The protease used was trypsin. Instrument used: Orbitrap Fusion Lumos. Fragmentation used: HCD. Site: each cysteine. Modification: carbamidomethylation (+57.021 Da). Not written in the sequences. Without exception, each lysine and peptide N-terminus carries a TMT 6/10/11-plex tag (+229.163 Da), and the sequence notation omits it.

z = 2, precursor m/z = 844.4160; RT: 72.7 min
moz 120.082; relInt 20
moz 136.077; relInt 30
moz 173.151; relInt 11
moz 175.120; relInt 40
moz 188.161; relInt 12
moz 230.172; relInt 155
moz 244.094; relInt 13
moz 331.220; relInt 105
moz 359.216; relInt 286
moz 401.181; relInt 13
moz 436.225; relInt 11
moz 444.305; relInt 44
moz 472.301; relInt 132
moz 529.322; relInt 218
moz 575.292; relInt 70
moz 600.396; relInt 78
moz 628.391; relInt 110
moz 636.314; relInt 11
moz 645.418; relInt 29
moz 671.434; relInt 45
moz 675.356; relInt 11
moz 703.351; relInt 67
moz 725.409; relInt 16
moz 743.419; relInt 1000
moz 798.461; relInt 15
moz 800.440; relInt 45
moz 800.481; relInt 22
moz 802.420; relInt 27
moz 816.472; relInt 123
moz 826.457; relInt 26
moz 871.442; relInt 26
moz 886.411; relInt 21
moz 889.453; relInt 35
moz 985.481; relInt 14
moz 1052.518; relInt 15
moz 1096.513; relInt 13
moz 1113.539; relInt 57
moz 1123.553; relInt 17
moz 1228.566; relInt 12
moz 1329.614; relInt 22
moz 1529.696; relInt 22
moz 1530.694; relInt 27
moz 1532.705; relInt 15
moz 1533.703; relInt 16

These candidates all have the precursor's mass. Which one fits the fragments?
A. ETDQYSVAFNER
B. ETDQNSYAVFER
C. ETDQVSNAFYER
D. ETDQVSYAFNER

Best fit: D

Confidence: near certain, 99%
Interpreted peaks: 120.082 imm. F | 136.077 imm. Y | 175.120 y1+ | 230.172 tag ion | 331.220 a1+ | 359.216 b1+ | 401.181 y3-NH3+ | 575.292 b3+ | 636.314 y5+ | 675.356 a4+ | 703.351 b4+ | 802.420 b5+ | 871.442 b6-H2O+ | 886.411 y7+ | 889.453 b6+ | 985.481 y8+ | 1052.518 b7+ | 1096.513 y9-NH3+ | 1113.539 y9+ | 1123.553 b8+ | 1228.566 y10+ | 1329.614 y11+